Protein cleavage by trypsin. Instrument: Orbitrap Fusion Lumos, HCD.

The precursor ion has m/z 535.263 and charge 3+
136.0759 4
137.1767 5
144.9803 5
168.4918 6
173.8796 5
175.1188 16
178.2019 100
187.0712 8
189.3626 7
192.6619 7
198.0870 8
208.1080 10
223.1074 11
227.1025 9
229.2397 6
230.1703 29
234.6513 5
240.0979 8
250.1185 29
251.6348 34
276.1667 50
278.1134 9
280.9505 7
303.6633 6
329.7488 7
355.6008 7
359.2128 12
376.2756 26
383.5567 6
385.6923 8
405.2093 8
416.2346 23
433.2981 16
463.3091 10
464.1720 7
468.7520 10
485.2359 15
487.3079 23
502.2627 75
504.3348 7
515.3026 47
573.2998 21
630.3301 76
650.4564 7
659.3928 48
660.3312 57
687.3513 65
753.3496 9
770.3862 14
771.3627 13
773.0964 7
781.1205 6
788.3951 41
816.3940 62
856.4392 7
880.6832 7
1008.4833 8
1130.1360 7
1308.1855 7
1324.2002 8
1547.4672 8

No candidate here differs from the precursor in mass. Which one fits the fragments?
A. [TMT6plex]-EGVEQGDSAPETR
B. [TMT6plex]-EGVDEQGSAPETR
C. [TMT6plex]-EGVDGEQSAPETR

(C)

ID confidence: confident, 99%
Fragment ions:
b4	630.3301
y4	502.2627
b5	687.3513
b6	816.3940
y6	660.3312
y2	276.1667
b3	515.3026
y7	788.3951
y4²⁺	251.6348
cleaved tag	230.1703
b2	416.2346
a3	487.3079
y5	573.2998
y1	175.1188
y4-NH3	485.2359
y7-H2O	770.3862
y7-NH3	771.3627
b1	359.2128
int(PE)	227.1025
int(GE)	187.0712
y3	405.2093
y7-H2O²⁺	385.6923